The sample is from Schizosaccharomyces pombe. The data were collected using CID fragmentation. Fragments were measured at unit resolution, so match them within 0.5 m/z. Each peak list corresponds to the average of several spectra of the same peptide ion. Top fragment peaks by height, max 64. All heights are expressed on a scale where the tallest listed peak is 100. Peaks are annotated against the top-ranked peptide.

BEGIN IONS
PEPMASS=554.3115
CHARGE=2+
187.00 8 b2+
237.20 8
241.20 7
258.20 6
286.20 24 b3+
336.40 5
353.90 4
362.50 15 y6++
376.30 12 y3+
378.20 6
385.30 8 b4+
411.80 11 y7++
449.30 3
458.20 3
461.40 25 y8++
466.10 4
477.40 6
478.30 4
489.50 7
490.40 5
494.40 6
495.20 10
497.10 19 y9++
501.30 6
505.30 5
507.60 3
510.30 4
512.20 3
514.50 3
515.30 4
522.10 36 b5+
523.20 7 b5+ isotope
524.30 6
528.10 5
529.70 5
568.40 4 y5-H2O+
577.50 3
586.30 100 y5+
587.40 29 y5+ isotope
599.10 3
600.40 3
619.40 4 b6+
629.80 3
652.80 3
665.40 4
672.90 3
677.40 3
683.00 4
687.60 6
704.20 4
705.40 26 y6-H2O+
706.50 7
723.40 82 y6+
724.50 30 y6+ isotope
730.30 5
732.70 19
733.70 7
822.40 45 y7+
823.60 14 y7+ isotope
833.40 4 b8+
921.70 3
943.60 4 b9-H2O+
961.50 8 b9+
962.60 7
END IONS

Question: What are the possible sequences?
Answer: DAVVHPITQK, probability 99%

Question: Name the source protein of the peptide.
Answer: Endoplasmic reticulum chaperone BiP (bip1, P36604), residues 630 to 639.

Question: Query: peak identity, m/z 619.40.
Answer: The signal at m/z 619.40 is annotated b6+: the first 6 residues (DAVVHP), charge 1+.

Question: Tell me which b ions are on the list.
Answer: b2, b3, b4, b5, b6, b8 and b9.